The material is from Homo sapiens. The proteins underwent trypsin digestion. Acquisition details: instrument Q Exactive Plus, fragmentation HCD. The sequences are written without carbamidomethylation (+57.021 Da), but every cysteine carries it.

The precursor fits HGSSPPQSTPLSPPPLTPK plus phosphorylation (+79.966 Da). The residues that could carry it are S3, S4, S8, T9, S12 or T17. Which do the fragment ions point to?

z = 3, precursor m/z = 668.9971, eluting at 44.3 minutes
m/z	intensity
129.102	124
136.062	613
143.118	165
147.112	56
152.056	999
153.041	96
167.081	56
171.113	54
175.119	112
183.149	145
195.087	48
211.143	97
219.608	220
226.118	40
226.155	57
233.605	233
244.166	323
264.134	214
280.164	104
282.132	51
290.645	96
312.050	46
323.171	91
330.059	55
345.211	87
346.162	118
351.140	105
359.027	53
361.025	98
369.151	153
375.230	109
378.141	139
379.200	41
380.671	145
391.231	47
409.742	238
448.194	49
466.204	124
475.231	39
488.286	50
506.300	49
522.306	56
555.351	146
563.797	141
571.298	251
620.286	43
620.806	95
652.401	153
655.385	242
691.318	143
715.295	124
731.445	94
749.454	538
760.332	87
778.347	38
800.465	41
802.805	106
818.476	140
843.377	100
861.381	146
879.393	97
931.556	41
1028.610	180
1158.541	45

A fit to y10++ at 563.797 and b9 at 879.393 is obtained with S12 and not with T9. When tested against y10++ at 563.797, b8 at 778.347 and b9 at 879.393, the placement at S12 holds and the placement at S8 does not. A fit to y5 at 555.351, y6 at 652.401 and y7 at 749.454 is obtained with S12 and not with T17. The peptide is HGSSPPQSTPLS(ph)PPPLTPK; the site is S12.

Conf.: almost certain
Fragment ions: 147.112 = y1, 244.166 = y2, 345.211 = y3, 555.351 = y5, 652.401 = y6, 749.454 = y7, 375.230 = y7++, 563.797 = y10++, 195.087 = b2, 369.151 = b4, 466.204 = b5, 233.605 = b5++, 282.132 = b6++, 691.318 = b7, 346.162 = b7++, 778.347 = b8, 879.393 = b9, 129.102 = y1-H2O, 226.155 = y2-H2O, 731.445 = y7-H2O, 818.476 = y8-H3PO4, 409.742 = y8-H3PO4++, 931.556 = y9-H3PO4, 1028.610 = y10-H3PO4, 351.140 = b4-H2O, 448.194 = b5-H2O, 760.332 = b8-H2O, 380.671 = b8-H2O++, 861.381 = b9-H2O, 183.149 = internal PL-CO, 211.143 = internal PL, 226.118 = internal PQ, 323.171 = internal PPQ, 378.141 = internal PLS(ph), 506.300 = internal PPPLT